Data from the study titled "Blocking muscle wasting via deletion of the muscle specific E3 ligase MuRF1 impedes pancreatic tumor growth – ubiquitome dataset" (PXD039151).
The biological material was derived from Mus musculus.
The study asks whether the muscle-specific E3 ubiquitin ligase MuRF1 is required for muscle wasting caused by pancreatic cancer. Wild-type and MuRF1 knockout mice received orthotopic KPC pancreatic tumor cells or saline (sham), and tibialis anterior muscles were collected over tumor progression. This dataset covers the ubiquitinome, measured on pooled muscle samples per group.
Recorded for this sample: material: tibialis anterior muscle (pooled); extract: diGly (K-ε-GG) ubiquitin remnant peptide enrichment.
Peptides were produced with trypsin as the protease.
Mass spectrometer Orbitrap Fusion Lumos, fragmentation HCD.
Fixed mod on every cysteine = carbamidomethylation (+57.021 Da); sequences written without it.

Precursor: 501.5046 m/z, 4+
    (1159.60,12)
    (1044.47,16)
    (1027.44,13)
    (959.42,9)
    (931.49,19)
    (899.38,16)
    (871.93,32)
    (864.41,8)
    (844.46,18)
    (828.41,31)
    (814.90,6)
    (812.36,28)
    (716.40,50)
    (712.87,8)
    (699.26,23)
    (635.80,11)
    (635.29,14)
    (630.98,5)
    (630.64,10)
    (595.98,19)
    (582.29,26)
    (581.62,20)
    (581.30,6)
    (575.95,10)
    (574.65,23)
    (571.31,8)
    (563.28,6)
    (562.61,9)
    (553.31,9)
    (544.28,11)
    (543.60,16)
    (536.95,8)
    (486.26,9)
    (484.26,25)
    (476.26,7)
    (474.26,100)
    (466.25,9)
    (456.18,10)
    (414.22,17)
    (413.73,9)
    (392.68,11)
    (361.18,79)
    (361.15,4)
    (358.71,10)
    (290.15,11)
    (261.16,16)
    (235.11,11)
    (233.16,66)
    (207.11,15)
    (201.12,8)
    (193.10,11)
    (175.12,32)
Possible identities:
* IFSGSSHQDLSQK[+114.0429]IADR: 0.99
Modified residues: a diglycine remnant of ubiquitin on K13
Molecular formula: C84H135N27O30
Theoretical neutral mass: 2001.9868 Da
Mass error: +1.2 ppm
Share of listed intensity explained: 63%
Annotation: 175.12 (y(1)); 290.15 (y(2)); 361.18 (y(3)); 474.26 (y(4)); 716.40 (y(5)); 358.71 (y(5)²⁺); 844.46 (y(6)); 931.49 (y(7)); 466.25 (y(7)²⁺); 1159.60 (y(9)); 712.87 (y(11)²⁺); 828.41 (y(14)²⁺); 871.93 (y(15)²⁺); 581.62 (y(15)³⁺); 630.64 (y(16)³⁺); 261.16 (b(2)); 959.42 (b(9)); 413.73 (y(6)-H2O²⁺); 414.22 (y(6)-NH3²⁺); 635.29 (b(12)-H2O²⁺); 233.16 (a(2)); 201.12 (internal-LS); 207.11 (internal-FS-CO); 235.11 (internal-FS)